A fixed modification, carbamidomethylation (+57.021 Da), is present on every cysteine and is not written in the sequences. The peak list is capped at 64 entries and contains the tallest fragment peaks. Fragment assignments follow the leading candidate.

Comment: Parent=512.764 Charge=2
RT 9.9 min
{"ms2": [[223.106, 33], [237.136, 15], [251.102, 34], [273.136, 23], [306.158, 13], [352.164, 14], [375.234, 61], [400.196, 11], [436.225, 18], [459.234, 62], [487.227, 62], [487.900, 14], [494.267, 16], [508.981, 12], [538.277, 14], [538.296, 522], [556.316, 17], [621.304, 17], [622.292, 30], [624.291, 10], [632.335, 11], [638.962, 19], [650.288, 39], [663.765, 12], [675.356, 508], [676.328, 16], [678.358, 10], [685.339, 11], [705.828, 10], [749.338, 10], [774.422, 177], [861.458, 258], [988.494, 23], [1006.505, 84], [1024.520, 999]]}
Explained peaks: [(375.234, "y3"), (538.296, "y4"), (675.356, "y5"), (774.422, "y6"), (861.458, "y7"), (251.102, "b2"), (487.227, "b4"), (650.288, "b5"), (223.106, "a2"), (459.234, "a4"), (622.292, "a5"), (1024.520, "precursor"), (237.136, "int VH"), (400.196, "int VHY")]
Proposed sequence: YSVHYVTR
Posterior probability: 99%
Other contenders: n/a
Modifications: none; Monoisotopic mass: 1023.5138 Da; Matched intensity: 88%; Backbone bonds with an ion: 5 of 7; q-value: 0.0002; Protein: L-fucose isomerase (fucI, B2UN39); Protein positions: 445-452; Peptide ends: one end was not made by the enzyme

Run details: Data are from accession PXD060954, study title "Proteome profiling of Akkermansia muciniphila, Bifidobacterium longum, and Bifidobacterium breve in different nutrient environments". Species of origin: Akkermansia muciniphila ATCC BAA-835. Recorded for this sample: strain: ATCC BAA-835; treatment: monoculture; medium: BHI base medium; material: cell pellet; time: 24 h. Proteins were subjected to digestion with trypsin. Data were collected on timsTOF Pro.